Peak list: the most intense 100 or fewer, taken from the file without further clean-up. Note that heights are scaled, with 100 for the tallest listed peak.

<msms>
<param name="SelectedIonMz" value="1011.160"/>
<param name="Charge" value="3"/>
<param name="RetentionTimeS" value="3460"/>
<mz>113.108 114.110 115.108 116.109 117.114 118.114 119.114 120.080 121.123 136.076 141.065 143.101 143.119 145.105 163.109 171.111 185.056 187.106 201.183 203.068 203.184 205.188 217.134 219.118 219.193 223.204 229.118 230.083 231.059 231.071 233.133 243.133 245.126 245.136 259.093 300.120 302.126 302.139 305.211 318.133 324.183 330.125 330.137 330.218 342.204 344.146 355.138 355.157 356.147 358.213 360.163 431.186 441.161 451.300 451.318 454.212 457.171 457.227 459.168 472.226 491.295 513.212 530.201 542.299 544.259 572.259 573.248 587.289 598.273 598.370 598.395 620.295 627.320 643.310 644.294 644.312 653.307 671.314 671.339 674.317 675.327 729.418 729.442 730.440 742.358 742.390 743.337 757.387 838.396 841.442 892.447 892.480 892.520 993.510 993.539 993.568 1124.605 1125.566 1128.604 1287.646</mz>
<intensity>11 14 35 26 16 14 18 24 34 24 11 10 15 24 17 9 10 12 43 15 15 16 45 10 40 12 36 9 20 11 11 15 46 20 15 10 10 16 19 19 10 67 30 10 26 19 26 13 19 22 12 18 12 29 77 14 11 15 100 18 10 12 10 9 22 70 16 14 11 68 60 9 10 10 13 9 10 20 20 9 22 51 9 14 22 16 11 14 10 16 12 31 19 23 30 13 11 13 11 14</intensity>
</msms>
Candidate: DDVELVAVNDPFITTDYMTYMFK[+304.2054] (high)
Mods: an iTRAQ 8-plex tag on K23
Molecular formula: C131[13C]7H207N28[15N]O43S2
Monoisotopic mass: 3030.4549 Da
Explained intensity: 45%
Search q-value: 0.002
Measured neutral mass: 3030.458 Da
Stretches of unproven order: N9-D16, Y17-M18
Identified fragments: 113.11 is reporter ion; 114.11 is reporter ion; 115.11 is reporter ion; 116.11 is reporter ion; 117.11 is reporter ion; 118.11 is reporter ion; 119.11 is reporter ion; 121.12 is reporter ion; 136.08 is immonium Y; 203.07 is a2; 231.06 is b2; 302.14 is a3; 305.21 is cleaved tag; 330.13 is b3; 344.15 is int(DVE); 358.21 is int(PFI); 441.16 is b4-H2O; 451.32 is y1; 457.23 is int(DVEL); 459.17 is b4; 544.26 is a5; 572.26 is b5; 598.40 is y2; 653.31 is b6-H2O; 671.31 is b6; 675.33 is int(PFITTD); 729.42 is y3; 742.36 is b7; 841.44 is b8; 892.48 is y4; 993.54 is y5; 1287.65 is y7

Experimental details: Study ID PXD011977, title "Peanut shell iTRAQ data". Sample: Arachis hypogaea. Conditions of this sample: run type: fraction series; material: shell; extract: high-pH reversed-phase peptide fraction; itraq channels: mixed treatment conditions. The protease used was trypsin. Measured on TripleTOF 5600.